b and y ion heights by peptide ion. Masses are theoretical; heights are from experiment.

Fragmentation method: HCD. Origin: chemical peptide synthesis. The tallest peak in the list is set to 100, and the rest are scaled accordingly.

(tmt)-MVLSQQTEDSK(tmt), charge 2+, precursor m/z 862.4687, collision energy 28
463.31:100 <y2>
460.28:58 <b2>
361.21:50 <b1>
573.36:43 <b3>
1261.63:24 <b9>
1151.57:21 <y8>
660.40:20 <b4>
578.33:19 <y3>
808.42:19 <y5>
376.28:18 <y1>
788.45:15 <b5>
1264.66:14 <y9>
916.51:13 <b6>
936.48:13 <y6>
707.38:11 <y4>
1363.73:8 <y10>
1064.54:7 <y7>
1017.56:5 <b7>
1146.60:5 <b8>
682.37:2 <y10^2>
1348.66:2 <b10>

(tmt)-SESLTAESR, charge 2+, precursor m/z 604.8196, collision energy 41
175.12:100 <y1>
262.15:83 <y2>
747.41:55 <b5>
646.36:50 <b4>
818.45:45 <b6>
533.28:41 <b3>
763.39:30 <y7>
947.49:26 <b7>
446.24:25 <b2>
462.23:13 <y4>
317.20:8 <b1>
892.44:8 <y8>
563.28:7 <y5>

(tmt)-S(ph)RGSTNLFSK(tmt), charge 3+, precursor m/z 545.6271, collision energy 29
463.31:100 <y2>
610.38:78 <y3>
376.28:41 <y1>
456.71:27 <b6^2>
586.79:22 <b8^2>
723.46:13 <y4>
349.17:8 <b4^2>
277.14:7 <b2^2>
305.69:7 <y3^2>
619.86:5 <y9^2>
837.50:5 <y5>
630.30:4 <b9^2>
305.65:3 <b3^2>
399.69:3 <b5^2>
938.55:3 <y6>
397.17:2 <b1>

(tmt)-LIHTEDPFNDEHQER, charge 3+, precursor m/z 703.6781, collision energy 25
586.26:100 <y9^2>
469.76:99 <b6^2>
938.51:53 <b6>
698.32:50 <y5>
1171.51:40 <y9>
927.39:22 <y7>
412.25:16 <b5^2>
518.29:14 <b7^2>
347.73:13 <b4^2>
593.40:13 <b3>
813.35:12 <y6>
456.34:11 <b2>
569.28:11 <y4>
643.77:11 <y10^2>
706.36:11 <b10^2>
297.20:9 <b3^2>
591.82:8 <b8^2>
758.82:8 <y12^2>
823.49:8 <b5>
175.12:7 <y1>
432.22:7 <y3>
648.84:7 <b9^2>
967.96:7 <b14^2>
1286.54:7 <y10>
343.25:6 <b1>
770.88:6 <b11^2>
304.16:4 <y2>
464.20:4 <y7^2>
537.73:4 <y8^2>
827.35:3 <y13^2>
839.41:3 <b12^2>
903.44:3 <b13^2>
285.14:2 <y4^2>
708.29:2 <y11^2>
1415.58:2 <y11>
1516.63:2 <y12>
349.66:1 <y5^2>

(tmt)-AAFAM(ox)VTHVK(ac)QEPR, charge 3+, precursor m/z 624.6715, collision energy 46
272.17:100 <y2>
590.35:82 <b4>
519.31:67 <b3>
372.24:50 <b2>
175.12:30 <y1>
699.38:26 <y5>
301.21:23 <b1>
798.45:23 <y6>
737.39:10 <b5>
529.27:9 <y4>
935.51:9 <y7>
1036.55:6 <y8>
468.26:5 <y7^2>
401.21:3 <y3>
836.45:2 <b6>
937.50:2 <b7>
537.78:1 <b8^2>
1135.62:1 <y9>

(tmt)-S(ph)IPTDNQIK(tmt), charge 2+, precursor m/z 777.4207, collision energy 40
376.28:100 <y1>
1044.59:61 <y7>
397.17:48 <b1>
731.46:43 <y4>
489.36:37 <y2>
617.42:12 <y3>
846.49:11 <y5>
947.54:9 <y6>
522.80:6 <y7^2>
1157.67:4 <y8>
823.38:3 <b5>

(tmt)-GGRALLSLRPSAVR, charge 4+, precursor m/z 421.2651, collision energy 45
175.12:100 <y1>
529.31:94 <y5>
432.26:42 <y4>
250.66:38 <b3^2>
442.78:27 <b7^2>
344.21:22 <b2>
342.72:21 <b5^2>
443.27:21 <y8^2>
399.26:17 <b6^2>
499.81:16 <y9^2>
286.18:14 <b4^2>
345.22:14 <y3>
287.19:13 <b1>
499.32:11 <b8^2>
500.31:11 <b3>
274.19:9 <y2>
556.35:9 <y10^2>
591.87:8 <y11^2>
684.44:8 <b5>
265.16:6 <y5^2>
698.43:5 <y13^2>
797.52:5 <b6>
577.37:4 <b9^2>
884.55:4 <b7>
417.60:3 <b10^3>
446.61:2 <b11^3>
571.35:2 <b4>
625.90:2 <b10^2>
997.64:1 <b8>

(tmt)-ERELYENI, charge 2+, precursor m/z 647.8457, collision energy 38
525.28:100 <b6^2>
582.30:78 <b7^2>
460.76:40 <b5^2>
379.22:22 <b4^2>
1049.55:22 <b6>
246.14:17 <y2>
644.36:17 <b3>
920.50:15 <b5>
757.44:14 <b4>
1163.59:11 <b7>
132.10:9 <y1>
515.31:6 <b2>
359.21:2 <b1>

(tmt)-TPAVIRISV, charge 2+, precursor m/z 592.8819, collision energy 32
854.55:100 <y8>
331.22:81 <b1>
434.28:38 <b6^2>
598.38:37 <b4>
534.34:16 <b8^2>
205.12:9 <y2>
711.46:9 <b5>
499.31:8 <b3>
490.83:6 <b7^2>
587.39:4 <y5>
318.20:3 <y3>
427.78:3 <y8^2>
686.46:3 <y6>
757.49:3 <y7>
474.30:2 <y4>